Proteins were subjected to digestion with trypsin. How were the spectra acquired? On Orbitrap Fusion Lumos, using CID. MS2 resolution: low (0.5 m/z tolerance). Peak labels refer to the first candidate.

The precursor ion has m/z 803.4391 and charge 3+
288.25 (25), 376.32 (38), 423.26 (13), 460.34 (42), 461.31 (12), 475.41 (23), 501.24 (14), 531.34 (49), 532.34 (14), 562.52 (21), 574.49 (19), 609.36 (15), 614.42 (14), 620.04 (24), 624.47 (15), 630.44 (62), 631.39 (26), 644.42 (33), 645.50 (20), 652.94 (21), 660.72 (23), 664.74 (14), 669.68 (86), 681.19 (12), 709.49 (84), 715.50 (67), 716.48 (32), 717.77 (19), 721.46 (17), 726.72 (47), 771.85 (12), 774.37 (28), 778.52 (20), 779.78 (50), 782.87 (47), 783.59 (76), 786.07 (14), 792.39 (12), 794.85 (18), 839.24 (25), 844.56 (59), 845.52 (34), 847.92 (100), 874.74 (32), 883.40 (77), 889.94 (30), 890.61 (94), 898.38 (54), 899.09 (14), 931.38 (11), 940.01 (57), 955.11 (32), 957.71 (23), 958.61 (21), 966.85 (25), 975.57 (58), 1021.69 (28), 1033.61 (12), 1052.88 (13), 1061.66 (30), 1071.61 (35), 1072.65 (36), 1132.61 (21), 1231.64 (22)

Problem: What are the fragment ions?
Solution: 288.25 [y2 +LR] | 460.34 [y4 +GD] | 531.34 [y5 +A] | 644.42 [y6 +I] | 715.50 [y7 +A] | 844.56 [y8 +E] | 957.71 [y9 +L] | 1071.61 [y10 +N] | 889.94 [y17^2+] | 630.44 [b4] | 562.52 [b9^2+] | 620.04 [b10^2+ +D] | 669.68 [b11^2+ +V] | 726.72 [b12^2+ +N] | 782.87 [b13^2+ +L] | 847.92 [b14^2+ +E] | 883.40 [b15^2+ +A] | 940.01 [b16^2+ +I] | 709.49 [b5-18] | 461.31 [y4 iso1] | 532.34 [y5 iso1] | 631.39 [b4 iso1] | 716.48 [y7 iso1] | 845.52 [y8 iso1]

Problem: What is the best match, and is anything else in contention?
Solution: NGTK(tmt)PPLDADVNLEAIAGDLR, 0.99

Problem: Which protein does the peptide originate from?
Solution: Nuclear valosin-containing protein-like (NVL, O15381), residues 764 to 784.

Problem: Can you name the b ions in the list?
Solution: b4, b9, b10, b11, b12, b13, b14, b15 and b16.

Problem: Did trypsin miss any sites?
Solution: No missed sites.

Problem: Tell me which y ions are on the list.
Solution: y2, y4, y5, y6, y7, y8, y9, y10 and y17.